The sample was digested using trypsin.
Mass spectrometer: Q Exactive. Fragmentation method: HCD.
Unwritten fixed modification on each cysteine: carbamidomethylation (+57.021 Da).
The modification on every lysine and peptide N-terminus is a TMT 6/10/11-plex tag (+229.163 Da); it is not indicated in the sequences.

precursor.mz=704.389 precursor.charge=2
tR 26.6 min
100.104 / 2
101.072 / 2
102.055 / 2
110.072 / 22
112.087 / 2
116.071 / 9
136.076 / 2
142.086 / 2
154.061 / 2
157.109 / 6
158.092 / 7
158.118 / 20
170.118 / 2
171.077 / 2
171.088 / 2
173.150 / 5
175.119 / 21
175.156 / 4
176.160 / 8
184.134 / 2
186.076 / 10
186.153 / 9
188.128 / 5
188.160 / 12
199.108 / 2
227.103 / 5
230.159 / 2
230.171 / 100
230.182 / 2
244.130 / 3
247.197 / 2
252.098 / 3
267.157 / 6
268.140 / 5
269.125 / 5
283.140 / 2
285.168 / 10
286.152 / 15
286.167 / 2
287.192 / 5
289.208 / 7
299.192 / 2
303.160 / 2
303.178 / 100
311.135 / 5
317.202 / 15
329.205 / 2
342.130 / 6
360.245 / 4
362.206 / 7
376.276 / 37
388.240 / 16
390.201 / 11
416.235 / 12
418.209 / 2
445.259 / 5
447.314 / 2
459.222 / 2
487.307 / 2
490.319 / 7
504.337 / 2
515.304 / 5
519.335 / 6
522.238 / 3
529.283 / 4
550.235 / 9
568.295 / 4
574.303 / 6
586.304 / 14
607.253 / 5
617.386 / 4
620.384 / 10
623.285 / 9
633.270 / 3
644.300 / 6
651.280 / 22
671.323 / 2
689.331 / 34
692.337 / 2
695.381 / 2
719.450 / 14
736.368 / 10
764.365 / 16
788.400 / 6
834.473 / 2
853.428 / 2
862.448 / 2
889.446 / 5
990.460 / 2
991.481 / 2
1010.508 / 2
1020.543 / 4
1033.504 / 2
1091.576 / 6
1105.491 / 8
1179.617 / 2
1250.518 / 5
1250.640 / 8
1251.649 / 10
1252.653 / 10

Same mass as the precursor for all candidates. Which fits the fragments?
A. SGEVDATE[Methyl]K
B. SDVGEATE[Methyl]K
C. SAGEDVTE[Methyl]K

C fits best.

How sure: 0.90
Ion assignments: 376.276 (y1) | 519.335 (y2) | 620.384 (y3) | 719.450 (y4) | 834.473 (y5) | 1020.543 (y7) | 1091.576 (y8) | 317.202 (b1) | 388.240 (b2) | 445.259 (b3) | 574.303 (b4) | 689.331 (b5) | 788.400 (b6) | 889.446 (b7) | 671.323 (b5-18) | 289.208 (a1) | 360.245 (a2) | 695.381 (parent-18^2+) | 102.055 (immonium E) | 230.171 (tag ion)